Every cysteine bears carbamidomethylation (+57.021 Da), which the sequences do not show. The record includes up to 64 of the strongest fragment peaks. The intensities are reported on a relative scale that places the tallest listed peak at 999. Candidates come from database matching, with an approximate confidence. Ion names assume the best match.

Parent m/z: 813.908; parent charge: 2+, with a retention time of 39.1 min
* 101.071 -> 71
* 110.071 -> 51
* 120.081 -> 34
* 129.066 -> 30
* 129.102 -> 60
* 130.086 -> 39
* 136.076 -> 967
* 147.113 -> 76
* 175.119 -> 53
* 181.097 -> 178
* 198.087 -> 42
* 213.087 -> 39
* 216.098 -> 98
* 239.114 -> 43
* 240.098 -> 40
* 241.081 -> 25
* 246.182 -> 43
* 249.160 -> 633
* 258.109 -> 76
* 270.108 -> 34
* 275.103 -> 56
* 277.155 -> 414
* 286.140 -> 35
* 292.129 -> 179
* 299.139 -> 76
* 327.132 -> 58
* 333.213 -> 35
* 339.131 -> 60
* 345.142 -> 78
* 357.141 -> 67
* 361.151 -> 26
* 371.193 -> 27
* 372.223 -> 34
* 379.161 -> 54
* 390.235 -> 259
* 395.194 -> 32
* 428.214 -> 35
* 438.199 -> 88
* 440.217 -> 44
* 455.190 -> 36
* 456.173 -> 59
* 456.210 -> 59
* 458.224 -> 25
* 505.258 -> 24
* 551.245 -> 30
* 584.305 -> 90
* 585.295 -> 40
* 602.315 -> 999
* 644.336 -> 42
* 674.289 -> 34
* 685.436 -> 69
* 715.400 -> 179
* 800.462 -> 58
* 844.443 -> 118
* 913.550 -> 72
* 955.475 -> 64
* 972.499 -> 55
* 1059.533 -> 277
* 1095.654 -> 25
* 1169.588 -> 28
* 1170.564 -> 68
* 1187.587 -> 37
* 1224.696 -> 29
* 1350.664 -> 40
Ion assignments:
  147.113 y1 +K
  246.182 y2 +V
  333.213 y3 +S
  390.235 y4 +G
  505.258 y5 +N(+0.98)
  602.315 y6 +P
  715.400 y7 +L
  844.443 y8 +E
  972.499 y9 +Q
  1059.533 y10 +S
  1187.587 y11 +Q
  1350.664 y12 +Y
  277.155 b2 +LY
  440.217 b3 +Y
  129.102 y1-H2O
  130.086 y1-NH3
  372.223 y4-H2O
  584.305 y6-H2O
  955.475 y9-NH3
  1169.588 y11-H2O
  1170.564 y11-NH3
  551.245 b4-NH3
  249.160 a2
  198.087 int. QS-H2O
  213.087 int. PN(+0.98)
  216.098 int. QS
  240.098 int. QE-H2O
  258.109 int. QE
  270.108 int. PN(+0.98)G
  292.129 int. YQ
  299.139 int. YY-CO
  327.132 int. YY
  345.142 int. SQE
  357.141 int. PN(+0.98)GS
  361.151 int. YQS-H2O
  371.193 int. QEL
  379.161 int. YQS
  455.190 int. YYQ
  456.210 int. PN(+0.98)GSV
  458.224 int. SQEL
  101.071 immonium Q
  136.076 immonium Y
Matches: {"LYYQSQELPN(+0.98)GSVK": 0.99}
Calculated monoisotopic mass: 1625.7937 Da
Share of listed intensity explained: 83%
Bond coverage: 12 of 13
Precursor neutral mass: 1625.801 Da
Order not shown by the fragments: L1-Y2

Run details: The biological material was derived from Homo sapiens. Sample conditions: clinical group: histologically normal; time: adult; material: kidney; extract: basic reversed-phase peptide fractionation; method: basic reversed-phase fractionation, LTQ Orbitrap Velos; fraction: 06. Fragmented using HCD.